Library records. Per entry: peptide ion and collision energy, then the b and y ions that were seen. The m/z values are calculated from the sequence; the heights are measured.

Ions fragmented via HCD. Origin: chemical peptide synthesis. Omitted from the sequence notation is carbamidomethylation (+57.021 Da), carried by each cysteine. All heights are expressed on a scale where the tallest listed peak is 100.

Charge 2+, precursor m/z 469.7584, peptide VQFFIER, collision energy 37
175.119 46 y1
228.134 29 b2
282.661 2 y4 2+
304.162 16 y2
375.203 2 b3
417.246 21 y3
564.314 42 y4
711.382 100 y5
839.441 13 y6

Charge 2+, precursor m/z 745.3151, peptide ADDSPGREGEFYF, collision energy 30
166.086 48 y1
187.071 30 b2
302.098 25 b3
329.150 72 y2
389.130 20 b4
507.710 11 b10 2+
551.254 16 y9 2+
581.244 14 b11 2+
662.776 4 b12 2+
699.306 11 b7
828.348 13 b8
885.370 5 b9
947.426 3 y7
1004.447 9 y8
1014.412 75 b10
1101.500 60 y9
1161.481 100 b11
1188.532 12 y10
1303.559 5 y11
1324.544 17 b12

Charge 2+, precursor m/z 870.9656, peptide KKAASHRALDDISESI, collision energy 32
110.071 4 Imm-H
132.102 14 y1
219.134 41 y2
257.197 15 b2
328.234 13 b3
399.271 8 b4
539.809 22 b10 2+
597.323 90 b11 2+
653.865 52 b12 2+
697.381 36 b13 2+
761.902 100 b14 2+
805.418 50 b15 2+
806.918 16 y15 2+
1078.612 20 b10
1193.639 28 b11
1306.723 12 b12
1484.734 14 y14

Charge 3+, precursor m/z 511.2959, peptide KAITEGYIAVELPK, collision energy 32
147.113 7 y1
200.139 1 b2
244.166 81 y2
293.184 3 y5 2+
300.671 1 b6 2+
313.223 5 b3
357.250 17 y3
385.245 5 y7 2+
414.271 2 b4
486.292 25 y4
543.314 6 b5
585.361 40 y5
600.335 43 b6
656.398 100 y6
763.398 87 b7
769.482 19 y7
876.483 14 b8
947.520 6 b9

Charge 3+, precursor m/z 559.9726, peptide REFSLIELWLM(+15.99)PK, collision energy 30
147.113 4 y1
244.166 28 y2
345.686 6 y5 2+
391.201 21 y3
402.228 4 y6 2+
438.235 4 b7 2+
504.285 43 y4
520.251 12 b4
587.816 3 b9 2+
633.336 100 b5
690.364 61 y5
746.420 40 b6
803.448 27 y6
875.462 83 b7
932.491 25 y7
988.546 24 b8
1045.575 2 y8
1174.625 4 b9

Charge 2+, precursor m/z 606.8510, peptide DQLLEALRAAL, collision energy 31
132.102 5 y1
203.139 4 y2
244.093 100 b2
357.177 45 b3
430.277 11 y4
470.261 12 b4
505.785 3 b9 2+
541.304 3 b10 2+
543.361 11 y5
599.304 2 b5
614.398 30 y6
743.441 67 y7
856.525 62 y8
939.526 4 b8
969.609 36 y9
1010.563 4 b9
1081.600 4 b10

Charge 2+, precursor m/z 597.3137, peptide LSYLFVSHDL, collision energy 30
132.102 2 y1
201.123 32 b2
247.129 2 y2
359.182 1 y6 2+
364.187 33 b3
384.188 35 y3
415.724 1 y7 2+
471.220 60 y4
477.271 4 b4
497.256 2 y8 2+
540.772 1 y9 2+
570.288 38 y5
624.339 3 b5
717.357 100 y6
830.441 42 y7
993.504 32 y8
1062.526 4 b9
1080.536 30 y9

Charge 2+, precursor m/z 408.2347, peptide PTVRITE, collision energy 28
148.060 7 y1
199.108 9 b2
227.642 3 b4 2+
249.108 5 y2
284.184 2 b5 2+
334.708 7 b6 2+
454.277 4 b4
518.293 8 y4
567.361 4 b5
617.362 43 y5
718.409 100 y6

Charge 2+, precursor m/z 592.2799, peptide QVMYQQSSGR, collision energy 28
175.119 4 y1
228.134 31 b2
232.140 5 y2
319.172 10 y3
331.664 3 y6 2+
359.175 10 b3
406.204 33 y4
413.196 13 y7 2+
478.716 11 y8 2+
522.238 3 b4
528.251 1 y9 2+
534.263 48 y5
662.322 58 y6
825.385 59 y7
956.425 100 y8
1055.494 6 y9

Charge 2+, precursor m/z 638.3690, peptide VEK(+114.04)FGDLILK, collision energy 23
147.113 13 y1
229.118 20 b2
260.197 18 y2
373.281 5 y3
471.256 42 b3
486.365 10 y4
508.774 1 b8 2+
524.313 100 y8 2+
588.835 33 y9 2+
601.392 3 y5
618.325 17 b4
658.413 33 y6
675.346 2 b5
790.373 6 b6
805.482 50 y7
903.457 3 b7
1016.541 10 b8
1047.620 22 y8
1129.625 9 b9
1176.662 2 y9

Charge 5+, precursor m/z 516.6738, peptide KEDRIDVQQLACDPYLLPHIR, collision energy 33
175.119 14 y1
261.661 11 y4 2+
288.203 7 y2
318.203 3 y5 2+
328.842 4 b8 3+
336.871 17 y8 3+
371.528 3 b9 3+
373.172 1 b3
374.745 2 y6 2+
375.213 5 y9 3+
379.196 11 b6 2+
409.223 1 b10 3+
425.262 6 y3
428.730 22 b7 2+
456.277 4 y7 2+
492.759 55 b8 2+
504.803 36 y8 2+
522.315 100 y4
529.273 2 b4
556.788 83 b9 2+
562.317 5 y9 2+
613.330 19 b10 2+
635.399 33 y5
642.332 5 y10 2+
648.849 8 b11 2+
677.850 2 y11 2+
748.483 25 y6
757.384 5 b6
786.378 2 b13 2+
856.452 4 b7
911.546 10 y7
984.511 7 b8
1008.599 14 y8
1112.569 2 b9
1123.626 2 y9